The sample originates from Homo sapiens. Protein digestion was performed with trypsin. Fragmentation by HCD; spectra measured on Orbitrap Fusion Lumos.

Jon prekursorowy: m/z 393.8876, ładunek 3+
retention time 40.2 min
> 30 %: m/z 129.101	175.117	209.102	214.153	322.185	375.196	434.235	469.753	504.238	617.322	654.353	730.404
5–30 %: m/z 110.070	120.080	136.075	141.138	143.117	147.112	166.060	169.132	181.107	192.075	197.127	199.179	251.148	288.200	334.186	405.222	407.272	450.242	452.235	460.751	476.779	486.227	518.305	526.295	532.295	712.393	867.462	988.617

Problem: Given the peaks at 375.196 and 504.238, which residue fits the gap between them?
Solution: The match is glutamate (E): gap 129.042, residue mass 129.043.

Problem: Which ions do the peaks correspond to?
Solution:
175.117 → y1 +R
375.196 → y3 +AE
504.238 → y4 +E
617.322 → y5 +L
730.404 → y6 +L
867.462 → y7 +H
434.235 → y7(2+)
469.753 → y8(2+) +A
526.295 → y9(2+) +L
450.242 → b4
486.227 → y4-H2O
712.393 → y6-H2O
460.751 → y8-H2O(2+)
214.153 → a2
181.107 → internal AH-CO
209.102 → internal AH
251.148 → internal HL
322.185 → internal LAH
110.070 → immonium H

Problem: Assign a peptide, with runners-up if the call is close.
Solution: [+57.0215]-ALAHLLEAER, 0.85

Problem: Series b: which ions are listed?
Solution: b4.

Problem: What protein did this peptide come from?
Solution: ProSAAS (PCSK1N, Q9UHG2), residues 78 to 87.